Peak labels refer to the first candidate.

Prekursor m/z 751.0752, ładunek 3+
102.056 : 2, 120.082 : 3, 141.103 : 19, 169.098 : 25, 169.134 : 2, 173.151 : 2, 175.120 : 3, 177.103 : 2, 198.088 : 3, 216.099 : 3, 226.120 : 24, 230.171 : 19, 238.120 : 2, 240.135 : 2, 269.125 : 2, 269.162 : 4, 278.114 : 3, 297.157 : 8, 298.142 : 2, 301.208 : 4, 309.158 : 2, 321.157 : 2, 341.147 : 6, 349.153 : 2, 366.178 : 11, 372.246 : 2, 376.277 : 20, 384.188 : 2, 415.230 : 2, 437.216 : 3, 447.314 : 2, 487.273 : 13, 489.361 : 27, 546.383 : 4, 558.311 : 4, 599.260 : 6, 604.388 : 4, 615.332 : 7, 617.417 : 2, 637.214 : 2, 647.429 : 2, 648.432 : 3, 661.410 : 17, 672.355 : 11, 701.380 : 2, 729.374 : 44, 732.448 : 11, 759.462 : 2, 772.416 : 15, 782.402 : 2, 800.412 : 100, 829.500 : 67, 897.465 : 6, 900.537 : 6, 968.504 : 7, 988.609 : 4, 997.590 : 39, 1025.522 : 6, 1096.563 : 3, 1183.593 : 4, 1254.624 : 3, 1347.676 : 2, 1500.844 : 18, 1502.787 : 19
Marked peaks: y1 +K[+229.1629] = 376.277 | y2 +L = 489.361 | y3 +D = 604.388 | y4 +G = 661.410 | y5 +A = 732.448 | y6 +P = 829.500 | y7 +A = 900.537 | y8 +P = 997.590 | b1 +[+229.1629]-A = 301.208 | b2 +A = 372.246 | b3 +D = 487.273 | b4 +A = 558.311 | b5 +G = 615.332 | b6 +G = 672.355 | b7 +G = 729.374 | b8 +A = 800.412 | b9 +P = 897.465 | b10 +A = 968.504 | b11 +G = 1025.522 | b12 +A = 1096.563 | b13 +S = 1183.593 | b14 +A = 1254.624 | b8-H2O = 782.402 | a7 = 701.380 | a8 = 772.416 | internal-AP-CO = 141.103 | internal-AP = 169.098 | internal-GAS-H2O = 198.088 | internal-GAS = 216.099 | internal-GAP = 226.120 | internal-APA = 240.135 | internal-GAPA = 297.157 | internal-PAGD = 341.147 | internal-PAGAS = 384.188 | whole tag = 230.171
Candidates:
#1 [+229.1629]-AADAGGGAPAGASAPAPAGDLK[+229.1629]	99%
Mods: a TMT 6/10/11-plex tag on the N-terminus and a TMT 6/10/11-plex tag on K22; Error: +1.2 ppm; Explained intensity: 82%; From protein: ABC-type transporter, periplasmic component involved in toluene tolerance (ttg2C, Q0K678); Location: 149-170; Species: Cupriavidus necator; Residues the ladder does not order: none

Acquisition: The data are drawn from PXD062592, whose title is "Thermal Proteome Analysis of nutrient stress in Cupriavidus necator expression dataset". This sample is of Cupriavidus necator H16 origin. Recorded for this sample: strain: H16; material: cells. Digestion was done with trypsin. Measurements were performed with Q Exactive as the instrument. Peaks come from MaxQuant's processed lists, in which most multiply charged fragments are given as 1+.